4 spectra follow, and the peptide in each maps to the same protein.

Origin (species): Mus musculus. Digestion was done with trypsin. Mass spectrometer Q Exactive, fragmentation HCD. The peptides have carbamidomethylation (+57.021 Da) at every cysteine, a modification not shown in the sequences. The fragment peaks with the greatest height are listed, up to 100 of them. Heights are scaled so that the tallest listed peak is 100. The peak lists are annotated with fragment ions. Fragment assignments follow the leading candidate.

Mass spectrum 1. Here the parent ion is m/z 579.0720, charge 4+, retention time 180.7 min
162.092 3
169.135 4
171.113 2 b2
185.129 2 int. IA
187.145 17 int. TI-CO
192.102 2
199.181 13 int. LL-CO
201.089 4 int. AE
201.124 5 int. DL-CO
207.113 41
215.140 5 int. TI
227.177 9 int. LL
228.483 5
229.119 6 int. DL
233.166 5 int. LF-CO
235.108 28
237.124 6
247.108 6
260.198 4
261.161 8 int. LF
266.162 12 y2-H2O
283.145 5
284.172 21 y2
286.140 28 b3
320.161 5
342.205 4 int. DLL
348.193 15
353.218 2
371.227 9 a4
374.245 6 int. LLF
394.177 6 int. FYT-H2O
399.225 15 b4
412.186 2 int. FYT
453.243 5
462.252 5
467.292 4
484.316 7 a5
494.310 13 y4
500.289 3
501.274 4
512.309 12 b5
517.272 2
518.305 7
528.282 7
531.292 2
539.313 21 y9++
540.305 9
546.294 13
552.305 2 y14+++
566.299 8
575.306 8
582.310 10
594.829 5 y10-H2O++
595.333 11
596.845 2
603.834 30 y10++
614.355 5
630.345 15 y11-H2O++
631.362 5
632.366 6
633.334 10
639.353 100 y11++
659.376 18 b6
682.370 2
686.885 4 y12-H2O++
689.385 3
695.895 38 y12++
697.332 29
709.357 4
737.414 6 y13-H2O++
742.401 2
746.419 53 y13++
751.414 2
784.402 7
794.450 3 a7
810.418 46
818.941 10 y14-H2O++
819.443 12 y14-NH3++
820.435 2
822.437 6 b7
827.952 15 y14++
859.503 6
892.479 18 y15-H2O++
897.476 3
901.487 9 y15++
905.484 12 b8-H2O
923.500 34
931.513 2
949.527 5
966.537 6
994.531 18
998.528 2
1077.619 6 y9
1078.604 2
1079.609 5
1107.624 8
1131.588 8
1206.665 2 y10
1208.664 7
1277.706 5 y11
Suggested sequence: LGDLLFYTIAEGQERIPIHK (almost certain)

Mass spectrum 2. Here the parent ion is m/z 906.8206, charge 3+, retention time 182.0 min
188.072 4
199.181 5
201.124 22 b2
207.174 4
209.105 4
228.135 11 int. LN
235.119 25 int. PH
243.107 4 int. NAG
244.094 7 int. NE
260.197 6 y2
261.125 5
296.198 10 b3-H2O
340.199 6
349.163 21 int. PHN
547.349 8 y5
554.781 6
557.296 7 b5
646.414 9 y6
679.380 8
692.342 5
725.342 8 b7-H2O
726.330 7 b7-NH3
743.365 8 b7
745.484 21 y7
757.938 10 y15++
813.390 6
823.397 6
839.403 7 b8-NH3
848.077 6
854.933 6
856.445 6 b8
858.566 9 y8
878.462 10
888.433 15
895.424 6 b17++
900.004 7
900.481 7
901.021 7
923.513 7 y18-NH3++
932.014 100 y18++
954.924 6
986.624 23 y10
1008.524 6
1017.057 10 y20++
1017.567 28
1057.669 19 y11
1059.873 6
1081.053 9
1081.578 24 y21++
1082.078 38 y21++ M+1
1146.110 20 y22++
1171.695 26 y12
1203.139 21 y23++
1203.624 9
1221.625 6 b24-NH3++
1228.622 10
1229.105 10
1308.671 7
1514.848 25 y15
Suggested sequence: LSLNEEGIPHNPM[Oxidation]VNAGAIVVSSLIK (almost certain)

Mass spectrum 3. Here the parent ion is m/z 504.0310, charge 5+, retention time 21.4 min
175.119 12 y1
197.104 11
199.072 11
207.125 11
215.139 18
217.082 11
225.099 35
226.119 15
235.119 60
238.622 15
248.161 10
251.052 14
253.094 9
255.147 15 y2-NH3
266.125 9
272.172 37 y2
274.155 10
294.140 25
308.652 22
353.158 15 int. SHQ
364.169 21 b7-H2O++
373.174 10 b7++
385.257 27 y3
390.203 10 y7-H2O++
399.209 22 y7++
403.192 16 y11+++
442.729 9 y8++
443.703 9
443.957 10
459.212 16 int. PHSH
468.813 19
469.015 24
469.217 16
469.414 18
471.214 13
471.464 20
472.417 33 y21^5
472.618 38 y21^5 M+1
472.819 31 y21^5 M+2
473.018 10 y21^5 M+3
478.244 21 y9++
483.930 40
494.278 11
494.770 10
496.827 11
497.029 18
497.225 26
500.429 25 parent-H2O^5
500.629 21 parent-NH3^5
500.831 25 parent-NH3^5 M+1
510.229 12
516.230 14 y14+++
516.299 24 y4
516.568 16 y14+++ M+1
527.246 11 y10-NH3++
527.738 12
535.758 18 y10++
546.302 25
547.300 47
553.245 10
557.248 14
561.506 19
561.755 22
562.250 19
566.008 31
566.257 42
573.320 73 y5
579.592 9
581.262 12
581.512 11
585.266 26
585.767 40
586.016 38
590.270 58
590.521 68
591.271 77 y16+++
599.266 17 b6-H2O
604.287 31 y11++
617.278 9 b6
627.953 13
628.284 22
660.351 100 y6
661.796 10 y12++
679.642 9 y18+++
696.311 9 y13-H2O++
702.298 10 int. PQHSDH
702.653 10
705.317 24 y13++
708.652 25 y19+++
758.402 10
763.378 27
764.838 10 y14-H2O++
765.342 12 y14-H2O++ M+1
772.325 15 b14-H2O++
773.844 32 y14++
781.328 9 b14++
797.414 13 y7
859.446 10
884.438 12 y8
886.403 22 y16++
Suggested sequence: GTPHSHQPQHSDHDASHSGMLPR (almost certain)

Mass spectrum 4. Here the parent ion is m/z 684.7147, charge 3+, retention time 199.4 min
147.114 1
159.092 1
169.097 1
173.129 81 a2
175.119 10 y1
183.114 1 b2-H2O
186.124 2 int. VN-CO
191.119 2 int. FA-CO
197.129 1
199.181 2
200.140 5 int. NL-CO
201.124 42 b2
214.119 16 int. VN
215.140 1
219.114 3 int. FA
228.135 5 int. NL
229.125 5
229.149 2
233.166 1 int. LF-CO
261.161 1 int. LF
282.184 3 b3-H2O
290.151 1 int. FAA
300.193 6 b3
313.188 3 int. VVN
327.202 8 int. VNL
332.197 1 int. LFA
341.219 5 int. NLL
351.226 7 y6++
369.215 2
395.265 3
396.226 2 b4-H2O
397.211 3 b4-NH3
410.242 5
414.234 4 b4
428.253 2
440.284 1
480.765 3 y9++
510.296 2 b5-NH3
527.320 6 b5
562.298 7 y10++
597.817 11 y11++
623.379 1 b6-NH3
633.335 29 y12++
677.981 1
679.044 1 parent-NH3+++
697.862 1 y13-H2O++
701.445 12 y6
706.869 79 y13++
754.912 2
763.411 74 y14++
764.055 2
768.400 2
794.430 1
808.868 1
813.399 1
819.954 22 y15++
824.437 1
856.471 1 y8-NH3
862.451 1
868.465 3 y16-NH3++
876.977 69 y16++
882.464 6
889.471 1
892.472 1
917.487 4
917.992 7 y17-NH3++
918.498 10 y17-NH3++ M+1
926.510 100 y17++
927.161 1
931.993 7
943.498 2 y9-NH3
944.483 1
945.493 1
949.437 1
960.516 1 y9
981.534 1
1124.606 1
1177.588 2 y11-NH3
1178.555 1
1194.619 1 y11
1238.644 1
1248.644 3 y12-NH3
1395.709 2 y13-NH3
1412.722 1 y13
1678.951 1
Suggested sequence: TVVNLLFAAYSGDVSALRR (almost certain)

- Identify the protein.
  Glutaminase liver isoform, mitochondrial (Gls2, Q571F8).

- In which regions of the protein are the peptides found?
  GTPHSHQPQHSDHDASHSGMLPR (49-71), LGDLLFYTIAEGQERIPIHK (72-91), LSLNEEGIPHNPMVNAGAIVVSSLIK (254-279), TVVNLLFAAYSGDVSALRR (486-504).

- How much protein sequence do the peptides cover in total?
  88/602 residues (15%).